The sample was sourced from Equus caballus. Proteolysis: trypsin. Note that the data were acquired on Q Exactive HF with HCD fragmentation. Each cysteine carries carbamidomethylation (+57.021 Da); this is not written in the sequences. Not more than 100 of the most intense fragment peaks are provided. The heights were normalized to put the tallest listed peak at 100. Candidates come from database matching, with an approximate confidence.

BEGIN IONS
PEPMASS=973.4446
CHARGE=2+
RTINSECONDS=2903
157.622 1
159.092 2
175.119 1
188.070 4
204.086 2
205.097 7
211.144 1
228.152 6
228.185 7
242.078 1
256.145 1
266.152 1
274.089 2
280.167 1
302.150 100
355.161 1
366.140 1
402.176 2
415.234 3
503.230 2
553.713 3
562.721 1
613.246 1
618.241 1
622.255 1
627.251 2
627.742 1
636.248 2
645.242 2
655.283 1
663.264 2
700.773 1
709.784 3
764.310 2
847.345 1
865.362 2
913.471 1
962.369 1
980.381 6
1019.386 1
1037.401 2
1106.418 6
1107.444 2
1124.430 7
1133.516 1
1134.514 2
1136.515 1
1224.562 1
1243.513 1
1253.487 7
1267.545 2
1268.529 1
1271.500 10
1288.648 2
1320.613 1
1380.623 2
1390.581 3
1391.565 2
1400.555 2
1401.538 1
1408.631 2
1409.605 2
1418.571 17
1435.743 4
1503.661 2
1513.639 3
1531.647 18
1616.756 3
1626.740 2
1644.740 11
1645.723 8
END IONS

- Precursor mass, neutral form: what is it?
  1944.875 Da = 2 × (m/z − 1.00728).

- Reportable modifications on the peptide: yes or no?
  No.

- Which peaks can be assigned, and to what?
  159.092 (W immonium) | 205.097 (y1) | 211.144 (internal-IP) | 302.150 (y2) | 402.176 (b3) | 415.234 (y3) | 503.230 (b4) | 553.713 (b10-H2O²⁺) | 562.721 (b10²⁺) | 627.251 (b11-H2O²⁺) | 636.248 (b11²⁺) | 645.242 (b5-H2O) | 663.264 (b5) | 700.773 (b12-H2O²⁺) | 709.784 (b12²⁺) | 764.310 (b6) | 847.345 (b7-H2O) | 865.362 (b7) | 962.369 (b8-H2O) | 980.381 (b8) | 1019.386 (b9-H2O) | 1037.401 (b9) | 1106.418 (b10-H2O) | 1124.430 (b10) | 1243.513 (a11) | 1253.487 (b11-H2O) | 1271.500 (b11) | 1390.581 (a12) | 1400.555 (b12-H2O) | 1418.571 (b12) | 1503.661 (a13) | 1513.639 (b13-H2O) | 1531.647 (b13) | 1626.740 (b14-H2O) | 1644.740 (b14)

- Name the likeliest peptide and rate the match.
  TYHTCTTDGSFFLIPW - confident

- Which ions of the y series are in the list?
  y1, y2 and y3.